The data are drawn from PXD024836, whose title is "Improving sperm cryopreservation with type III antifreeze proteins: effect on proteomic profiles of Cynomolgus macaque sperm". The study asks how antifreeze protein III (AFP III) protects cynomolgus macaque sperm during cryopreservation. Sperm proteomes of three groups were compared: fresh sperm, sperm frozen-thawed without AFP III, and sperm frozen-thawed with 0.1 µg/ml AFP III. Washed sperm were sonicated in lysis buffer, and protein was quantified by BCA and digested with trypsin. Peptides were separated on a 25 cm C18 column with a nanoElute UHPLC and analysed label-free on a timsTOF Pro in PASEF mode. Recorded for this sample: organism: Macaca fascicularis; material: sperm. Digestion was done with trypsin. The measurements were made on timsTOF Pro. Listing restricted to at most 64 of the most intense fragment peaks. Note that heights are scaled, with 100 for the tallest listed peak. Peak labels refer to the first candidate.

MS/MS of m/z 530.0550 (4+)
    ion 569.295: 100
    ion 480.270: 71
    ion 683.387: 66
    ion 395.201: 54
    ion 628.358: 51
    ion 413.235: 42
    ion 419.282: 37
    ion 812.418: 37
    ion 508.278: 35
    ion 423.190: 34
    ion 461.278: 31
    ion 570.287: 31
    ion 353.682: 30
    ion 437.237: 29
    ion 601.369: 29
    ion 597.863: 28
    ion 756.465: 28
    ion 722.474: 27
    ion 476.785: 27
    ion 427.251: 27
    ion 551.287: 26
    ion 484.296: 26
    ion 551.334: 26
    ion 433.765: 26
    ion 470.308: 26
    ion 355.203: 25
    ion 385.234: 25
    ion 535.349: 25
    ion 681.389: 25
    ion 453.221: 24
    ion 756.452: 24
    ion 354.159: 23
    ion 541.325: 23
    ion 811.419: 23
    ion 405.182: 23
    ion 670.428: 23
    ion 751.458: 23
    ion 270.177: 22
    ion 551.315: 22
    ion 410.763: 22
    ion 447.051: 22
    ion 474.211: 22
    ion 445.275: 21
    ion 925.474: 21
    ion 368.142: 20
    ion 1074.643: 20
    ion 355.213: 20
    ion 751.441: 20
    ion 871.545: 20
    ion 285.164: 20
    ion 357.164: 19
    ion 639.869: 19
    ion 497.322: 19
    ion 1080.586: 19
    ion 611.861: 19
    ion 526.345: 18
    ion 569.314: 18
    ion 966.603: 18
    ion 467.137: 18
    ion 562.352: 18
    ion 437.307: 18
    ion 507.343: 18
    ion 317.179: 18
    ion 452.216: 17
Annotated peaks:
569.30  y(5)+
811.42  y(7)+
925.47  y(8)+
681.39  y(12)++
628.36  b(6)+
756.47  b(7)+
427.25  b(8)++
966.60  b(9)+
551.29  y(5)-H2O+
Assignment: SKPTTLKPIILNEIIDGHK
Confidence: 40%
Precursor neutral mass: 2116.191 Da